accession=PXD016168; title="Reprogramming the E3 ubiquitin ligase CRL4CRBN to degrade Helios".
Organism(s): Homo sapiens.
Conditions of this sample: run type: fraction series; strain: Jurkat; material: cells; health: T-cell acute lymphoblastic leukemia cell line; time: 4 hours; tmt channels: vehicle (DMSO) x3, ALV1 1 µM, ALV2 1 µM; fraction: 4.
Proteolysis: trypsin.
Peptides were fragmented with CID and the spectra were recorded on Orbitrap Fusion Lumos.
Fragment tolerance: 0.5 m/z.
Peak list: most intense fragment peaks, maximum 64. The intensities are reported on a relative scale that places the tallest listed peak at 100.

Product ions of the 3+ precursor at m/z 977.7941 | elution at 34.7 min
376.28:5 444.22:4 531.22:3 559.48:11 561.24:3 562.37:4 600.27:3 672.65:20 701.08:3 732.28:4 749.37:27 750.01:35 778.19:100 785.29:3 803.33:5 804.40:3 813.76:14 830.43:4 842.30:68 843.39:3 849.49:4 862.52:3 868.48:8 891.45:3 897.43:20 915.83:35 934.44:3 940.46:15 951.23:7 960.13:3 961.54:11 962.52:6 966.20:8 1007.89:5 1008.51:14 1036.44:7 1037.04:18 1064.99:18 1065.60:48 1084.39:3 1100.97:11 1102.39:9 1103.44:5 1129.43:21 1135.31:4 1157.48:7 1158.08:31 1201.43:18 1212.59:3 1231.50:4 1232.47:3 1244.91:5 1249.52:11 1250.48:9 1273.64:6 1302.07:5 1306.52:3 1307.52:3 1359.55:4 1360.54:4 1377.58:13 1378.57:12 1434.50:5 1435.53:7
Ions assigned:
- y1, 376.28
- y3, 562.37
- y7, 961.54
- y8++, 559.48
- y11++, 701.08
- y12++, 749.37
- y13++, 778.19
- y14++, 813.76
- y16++, 915.83
- y17++, 951.23
- y19++, 1008.51
- y20++, 1036.44
- y21++, 1064.99
- y22++, 1100.97
- y23++, 1129.43
- y25++, 1201.43
- y28+++, 868.48
- y29+++, 897.43
- y30+++, 940.46
- b5, 444.22
- b6, 531.22
- b9, 732.28
- b10, 803.33
- b15, 1102.39
- b16, 1249.52
- b17, 1306.52
- b18, 1377.58
- b19, 1434.50
- b7-H2O, 600.27
- b10-H2O, 785.29
- b16-H2O, 1231.50
- b18-H2O, 1359.55
- y19+++ or y10++, 672.65
- y15++ or b11-H2O, 842.30
- b10 isotope, 804.40
- y7 isotope, 962.52
- b15 isotope, 1103.44
- b16-H2O isotope, 1232.47
- b16 isotope, 1250.48
- b17 isotope, 1307.52
- b18-H2O isotope, 1360.54
- b18 isotope, 1378.57
Proposed peptide: (ac)-AESGGSSGGAGGGGAFGAGPGPERPNSTADK(tmt) (high)
Mods: acetylation on the N-terminus and a TMT 6/10/11-plex tag on K31
Molecular formula: C117[13C]4H188N37[15N]O47
Protein: Kelch-like protein 26 (KLHL26, Q53HC5)
Position in protein: 2-32
Organism: Homo sapiens